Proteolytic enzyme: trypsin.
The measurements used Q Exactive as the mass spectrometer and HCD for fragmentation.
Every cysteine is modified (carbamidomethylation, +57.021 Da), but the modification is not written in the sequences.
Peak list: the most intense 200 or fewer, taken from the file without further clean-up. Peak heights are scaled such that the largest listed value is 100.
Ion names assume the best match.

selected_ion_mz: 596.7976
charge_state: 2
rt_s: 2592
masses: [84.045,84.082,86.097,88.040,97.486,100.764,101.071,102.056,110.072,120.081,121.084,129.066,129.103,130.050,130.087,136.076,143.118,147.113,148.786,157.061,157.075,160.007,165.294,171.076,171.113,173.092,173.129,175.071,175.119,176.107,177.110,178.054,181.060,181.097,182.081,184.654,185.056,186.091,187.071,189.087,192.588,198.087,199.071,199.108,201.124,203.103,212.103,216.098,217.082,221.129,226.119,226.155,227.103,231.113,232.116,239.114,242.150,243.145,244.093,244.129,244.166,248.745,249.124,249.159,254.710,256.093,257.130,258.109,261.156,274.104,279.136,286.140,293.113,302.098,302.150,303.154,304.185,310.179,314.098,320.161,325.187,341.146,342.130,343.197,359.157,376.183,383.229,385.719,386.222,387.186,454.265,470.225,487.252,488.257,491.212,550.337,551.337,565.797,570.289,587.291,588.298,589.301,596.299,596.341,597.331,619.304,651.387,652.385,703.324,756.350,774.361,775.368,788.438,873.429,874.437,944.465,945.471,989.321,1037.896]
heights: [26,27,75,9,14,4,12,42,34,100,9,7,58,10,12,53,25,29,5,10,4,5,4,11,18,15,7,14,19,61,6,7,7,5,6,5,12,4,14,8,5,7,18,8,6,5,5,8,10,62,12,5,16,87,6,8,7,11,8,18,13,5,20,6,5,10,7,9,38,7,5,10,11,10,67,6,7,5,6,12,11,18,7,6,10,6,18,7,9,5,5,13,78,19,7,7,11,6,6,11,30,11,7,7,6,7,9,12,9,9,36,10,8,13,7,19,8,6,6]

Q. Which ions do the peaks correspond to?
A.
- y1, 147.113
- y2, 261.156
- y4, 487.252
- y5, 588.298
- y6, 703.324
- y7, 774.361
- y8, 873.429
- y9, 944.465
- b2, 249.124
- b3, 320.161
- y1-H2O, 129.103
- y1-NH3, 130.087
- y2-H2O, 243.145
- y2-NH3, 244.129
- y4-NH3, 470.225
- y5-H2O, 570.289
- y5-NH3^2, 286.140
- y7-H2O, 756.350
- b2-H2O, 231.113
- b3-H2O, 302.150
- b6-H2O, 587.291
- a2, 221.129
- int. AVA, 242.150
- int. PEN, 341.146
- int. TAVA, 343.197
- int. VADT, 387.186
- imm. E-H2O, 84.045
- imm. K-NH3, 84.082
- imm. D, 88.040
- imm. E, 102.056
- imm. F, 120.081
- imm. F iso1, 121.084
- b2-H2O iso1, 232.116
- b3-H2O iso1, 303.154
- y4 iso1, 488.257
- y5 iso1, 589.301
- y7 iso1, 775.368
- y8 iso1, 874.437
- y9 iso1, 945.471

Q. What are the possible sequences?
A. FTAVADTPENK (very strong)

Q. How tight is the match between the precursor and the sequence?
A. The theoretical m/z is 596.7959, which gives an error of +2.9 ppm.

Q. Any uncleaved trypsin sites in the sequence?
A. None.

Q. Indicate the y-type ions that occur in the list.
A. y1, y2, y4, y5, y6, y7, y8 and y9.

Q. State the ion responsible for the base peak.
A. Identity of m/z 120.081: imm. F - the immonium ion of phenylalanine.